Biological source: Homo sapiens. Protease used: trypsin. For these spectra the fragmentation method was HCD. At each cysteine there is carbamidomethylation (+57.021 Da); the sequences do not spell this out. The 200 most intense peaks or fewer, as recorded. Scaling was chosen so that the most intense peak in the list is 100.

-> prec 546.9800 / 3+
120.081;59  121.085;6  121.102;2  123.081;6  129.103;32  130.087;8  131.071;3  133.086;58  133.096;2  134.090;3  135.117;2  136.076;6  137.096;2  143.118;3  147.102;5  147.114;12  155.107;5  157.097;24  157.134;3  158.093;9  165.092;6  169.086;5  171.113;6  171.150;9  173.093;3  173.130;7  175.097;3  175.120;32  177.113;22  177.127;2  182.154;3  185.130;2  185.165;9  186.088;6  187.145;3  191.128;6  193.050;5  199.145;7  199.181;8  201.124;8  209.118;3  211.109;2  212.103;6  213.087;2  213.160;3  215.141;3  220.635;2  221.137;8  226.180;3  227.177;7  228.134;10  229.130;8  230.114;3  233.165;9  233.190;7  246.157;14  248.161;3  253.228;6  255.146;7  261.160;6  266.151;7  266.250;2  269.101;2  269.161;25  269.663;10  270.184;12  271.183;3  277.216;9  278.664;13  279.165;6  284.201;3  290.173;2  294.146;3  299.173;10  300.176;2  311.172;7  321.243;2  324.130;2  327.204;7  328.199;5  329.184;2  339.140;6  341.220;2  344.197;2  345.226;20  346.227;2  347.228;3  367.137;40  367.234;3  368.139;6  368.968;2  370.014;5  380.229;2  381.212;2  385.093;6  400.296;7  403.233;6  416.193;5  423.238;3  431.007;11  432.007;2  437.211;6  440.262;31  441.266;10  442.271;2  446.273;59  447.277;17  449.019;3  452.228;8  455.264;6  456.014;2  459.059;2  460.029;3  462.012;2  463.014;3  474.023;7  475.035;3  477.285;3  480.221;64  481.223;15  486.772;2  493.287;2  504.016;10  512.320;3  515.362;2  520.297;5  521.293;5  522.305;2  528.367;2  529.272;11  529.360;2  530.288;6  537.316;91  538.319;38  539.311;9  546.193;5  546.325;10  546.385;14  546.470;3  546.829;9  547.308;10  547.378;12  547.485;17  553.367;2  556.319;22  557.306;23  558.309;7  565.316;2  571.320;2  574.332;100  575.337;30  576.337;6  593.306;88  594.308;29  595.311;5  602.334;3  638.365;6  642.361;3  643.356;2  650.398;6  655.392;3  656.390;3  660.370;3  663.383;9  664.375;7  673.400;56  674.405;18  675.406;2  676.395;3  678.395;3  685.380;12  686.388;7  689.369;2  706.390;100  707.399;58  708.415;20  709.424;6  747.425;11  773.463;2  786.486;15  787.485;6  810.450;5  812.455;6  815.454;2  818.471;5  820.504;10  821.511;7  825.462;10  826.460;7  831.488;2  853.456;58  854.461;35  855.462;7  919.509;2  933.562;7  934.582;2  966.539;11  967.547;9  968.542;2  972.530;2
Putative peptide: [+43.0058]-GEHLLLFLVQTVAR
Est. probability: 99%
Error: -4.4 ppm
Matched intensity: 55%
Cleavages seen: 11 of 13
Organism: Homo sapiens
Fragment matches:
- 120.081: immonium F
- 121.085: immonium F 13C
- 143.118: internal-VA-CO
- 158.093: y1-NH3
- 171.113: internal-VA
- 173.130: internal-TV-CO
- 175.120: y1
- 185.165: internal-LV-CO
- 199.181: internal-LL-CO
- 201.124: internal-TV
- 212.103: internal-QT-H2O
- 213.160: internal-LV
- 227.177: internal-LL
- 228.134: internal-VQ
- 229.130: y2-NH3
- 230.114: internal-QT
- 233.165: internal-LF-CO
- 246.157: y2
- 261.160: internal-LF
- 278.664: y5-H2O++
- 279.165: y5-H2O++ 13C
- 311.172: internal-VQT-H2O
- 328.199: y3-NH3
- 329.184: internal-VQT
- 339.140: a3
- 341.220: internal-LVQ
- 345.226: y3
- 346.227: y3 13C
- 367.137: b3
- 368.139: b3 13C
- 446.273: y4
- 447.277: y4 13C
- 452.228: a4
- 480.221: b4
- 481.223: b4 13C
- 556.319: y5-H2O
- 557.306: y5-NH3
- 558.309: y5-NH3 13C
- 574.332: y5
- 575.337: y5 13C
- 576.337: y5 13C2
- 593.306: b5
- 594.308: b5 13C
- 595.311: b5 13C2
- 655.392: y6-H2O
- 673.400: y6
- 674.405: y6 13C
- 675.406: y6 13C2
- 678.395: a6
- 706.390: b6
- 707.399: b6 13C
- 786.486: y7
- 787.485: y7 13C
- 825.462: a7
- 826.460: a7 13C
- 853.456: b7
- 854.461: b7 13C
- 855.462: b7 13C2
- 933.562: y8
- 966.539: b8
- 967.547: b8 13C
- 968.542: b8 13C2